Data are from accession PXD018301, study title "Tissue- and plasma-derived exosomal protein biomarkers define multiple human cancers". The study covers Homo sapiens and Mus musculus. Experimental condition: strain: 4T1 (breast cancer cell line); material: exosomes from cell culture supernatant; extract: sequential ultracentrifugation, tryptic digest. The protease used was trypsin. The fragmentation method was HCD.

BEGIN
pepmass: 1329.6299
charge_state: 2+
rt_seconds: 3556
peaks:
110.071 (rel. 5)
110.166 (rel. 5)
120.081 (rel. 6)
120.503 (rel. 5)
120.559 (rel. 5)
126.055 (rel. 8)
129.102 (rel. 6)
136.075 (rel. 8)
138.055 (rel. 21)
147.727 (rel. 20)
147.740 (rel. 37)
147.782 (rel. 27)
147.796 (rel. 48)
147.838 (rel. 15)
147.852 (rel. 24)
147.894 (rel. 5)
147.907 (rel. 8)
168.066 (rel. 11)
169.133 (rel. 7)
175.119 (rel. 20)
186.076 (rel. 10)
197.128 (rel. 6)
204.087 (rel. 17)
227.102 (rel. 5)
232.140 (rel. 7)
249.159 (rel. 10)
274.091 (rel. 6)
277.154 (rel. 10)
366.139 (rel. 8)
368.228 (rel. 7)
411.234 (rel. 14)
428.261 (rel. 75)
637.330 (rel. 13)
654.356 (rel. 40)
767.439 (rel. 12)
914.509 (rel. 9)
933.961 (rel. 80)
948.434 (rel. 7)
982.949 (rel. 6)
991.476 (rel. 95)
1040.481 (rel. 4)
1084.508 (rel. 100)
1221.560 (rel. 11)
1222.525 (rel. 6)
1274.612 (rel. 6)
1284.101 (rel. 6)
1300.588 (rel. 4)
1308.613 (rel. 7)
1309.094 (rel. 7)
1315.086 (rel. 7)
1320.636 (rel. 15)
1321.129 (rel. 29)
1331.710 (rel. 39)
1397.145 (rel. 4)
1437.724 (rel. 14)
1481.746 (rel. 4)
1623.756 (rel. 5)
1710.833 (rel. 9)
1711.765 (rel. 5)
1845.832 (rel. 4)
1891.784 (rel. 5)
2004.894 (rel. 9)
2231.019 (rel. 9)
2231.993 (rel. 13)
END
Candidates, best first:
- YIVDADDRSGEYSC(cam)IFLPEPVGR (0.99)
PTMs: carbamidomethylation on C14; Chemical formula: C117H176N30O39S; Theoretical neutral mass: 2657.2432 Da; Backbone bonds with an ion: 12 of 22; Neutral mass: 2657.245 Da; Residues whose order the peaks leave open: Y1-I2, V3-D4, A5-D6, S9-E11, Y12-I15, P18-E19, P20-V21
Annotation: 1084.51 -> y19²⁺, 991.48 -> y17²⁺, 933.96 -> y16²⁺, 428.26 -> y4, 654.36 -> y6, 1321.13 -> prec-NH3²⁺, 175.12 -> y1, 1320.64 -> prec-H2O²⁺, 411.23 -> y4-NH3, 1437.72 -> y12, 637.33 -> y6-NH3, 767.44 -> y7, 249.16 -> a2, 277.15 -> b2, 2231.02 -> b19, 2004.89 -> b17, 914.51 -> y8, 1710.83 -> y15, 136.08 -> Imm-Y, 232.14 -> y2, 169.13 -> int. PV-CO, 948.43 -> b8, 197.13 -> int. PV, 120.08 -> Imm-F, 982.95 -> y17-NH3²⁺, 227.10 -> int. PE, 1040.48 -> y18-NH3²⁺